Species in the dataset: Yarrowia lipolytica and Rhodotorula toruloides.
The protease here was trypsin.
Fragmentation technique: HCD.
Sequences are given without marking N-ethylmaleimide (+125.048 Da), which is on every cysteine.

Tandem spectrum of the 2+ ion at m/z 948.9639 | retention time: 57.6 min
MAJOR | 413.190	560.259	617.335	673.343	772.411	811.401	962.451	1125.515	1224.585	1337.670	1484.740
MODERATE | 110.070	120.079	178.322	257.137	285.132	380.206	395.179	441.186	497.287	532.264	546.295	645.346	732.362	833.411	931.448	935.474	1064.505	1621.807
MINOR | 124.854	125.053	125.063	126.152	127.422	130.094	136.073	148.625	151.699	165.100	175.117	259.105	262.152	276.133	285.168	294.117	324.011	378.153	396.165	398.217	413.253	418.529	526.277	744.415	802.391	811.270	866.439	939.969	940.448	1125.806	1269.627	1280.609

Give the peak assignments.
- immonium H, 110.070
- immonium F, 120.079
- immonium Y, 136.073
- y(1), 175.117
- int. HF-28, 257.137
- b(2)-17, 259.105
- y(2), 262.152
- b(2), 276.133
- int. HF, 285.132
- b(3)-18, 395.179
- b(3)-17, 396.165
- int. HFL, 398.217
- b(3), 413.190
- int. HFLV, 497.287
- int. QHFL, 526.277
- a(4), 532.264
- y(5), 546.295
- b(4), 560.259
- y(6), 617.335
- a(5), 645.346
- b(5), 673.343
- y(7), 732.362
- a(6), 744.415
- b(6), 772.411
- y(14)-18^2, 802.391
- y(14)^2, 811.401
- y(8), 833.411
- y(15)-18^2, 866.439
- b(7), 935.474
- precursor-18^2, 939.969
- precursor-17^2, 940.448
- y(9), 962.451
- b(8), 1064.505
- y(10), 1125.515
- y(11), 1224.585
- b(10), 1280.609
- y(12), 1337.670
- y(13), 1484.740
- y(14), 1621.807

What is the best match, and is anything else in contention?
#1 FQHFLVYETDAGNISR | near certain, 99%

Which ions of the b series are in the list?
b2, b3, b4, b5, b6, b7, b8 and b10.

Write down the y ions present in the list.
y1, y2, y5, y6, y7, y8, y9, y10, y11, y12, y13 and y14.

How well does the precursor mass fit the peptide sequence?
m/z calculated: 948.9656. Resulting error: -1.8 ppm.

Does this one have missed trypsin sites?
No.